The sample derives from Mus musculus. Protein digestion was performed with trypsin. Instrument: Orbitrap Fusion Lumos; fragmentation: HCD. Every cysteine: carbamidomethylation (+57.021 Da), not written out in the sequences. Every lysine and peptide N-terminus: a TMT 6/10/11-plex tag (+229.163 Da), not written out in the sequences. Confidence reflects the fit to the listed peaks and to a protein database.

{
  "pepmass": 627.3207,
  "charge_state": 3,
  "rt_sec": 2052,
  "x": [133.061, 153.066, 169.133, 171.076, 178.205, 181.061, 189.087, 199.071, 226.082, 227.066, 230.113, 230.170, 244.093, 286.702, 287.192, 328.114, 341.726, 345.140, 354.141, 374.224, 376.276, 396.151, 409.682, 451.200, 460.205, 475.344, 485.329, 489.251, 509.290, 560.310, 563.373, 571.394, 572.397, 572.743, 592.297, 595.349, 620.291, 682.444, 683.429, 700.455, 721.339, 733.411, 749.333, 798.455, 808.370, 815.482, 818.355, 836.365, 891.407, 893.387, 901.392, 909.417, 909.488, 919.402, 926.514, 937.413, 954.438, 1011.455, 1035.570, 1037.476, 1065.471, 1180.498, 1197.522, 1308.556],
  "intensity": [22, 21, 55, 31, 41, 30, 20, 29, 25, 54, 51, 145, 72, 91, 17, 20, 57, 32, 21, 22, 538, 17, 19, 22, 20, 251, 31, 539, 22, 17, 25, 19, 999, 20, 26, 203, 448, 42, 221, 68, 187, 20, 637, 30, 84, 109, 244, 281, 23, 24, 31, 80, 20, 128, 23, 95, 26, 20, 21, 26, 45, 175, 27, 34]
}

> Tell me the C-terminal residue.
Lysine, i.e. K.

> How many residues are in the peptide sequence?
13 residues.

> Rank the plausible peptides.
GSDMESTQDQPVK
Confidence: 99%

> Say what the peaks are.
376.276 [y1 +K]; 475.344 [y2 +V]; 572.397 [y3 +P]; 286.702 [y3^2]; 700.455 [y4 +Q]; 815.482 [y5 +D]; 287.192 [b1 +G]; 374.224 [b2 +S]; 489.251 [b3 +D]; 620.291 [b4 +M]; 749.333 [b5 +E]; 836.365 [b6 +S]; 937.413 [b7 +T]; 1065.471 [b8 +Q]; 1180.498 [b9 +D]; 1308.556 [b10 +Q]; 682.444 [y4-18]; 683.429 [y4-17]; 798.455 [y5-17]; 926.514 [y6-17]; 818.355 [b6-18]; 919.402 [b7-18]; 592.297 [a4]; 721.339 [a5]; 808.370 [a6]; 909.417 [a7]; 1037.476 [a8]; 171.076 [int(ST-18)]; 189.087 [int(ST)]; 230.113 [int(TQ)]; 244.093 [int(QD)]; 345.140 [int(TQD)]; 230.170 [cleaved tag]

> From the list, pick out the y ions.
y1, y2, y3, y4 and y5.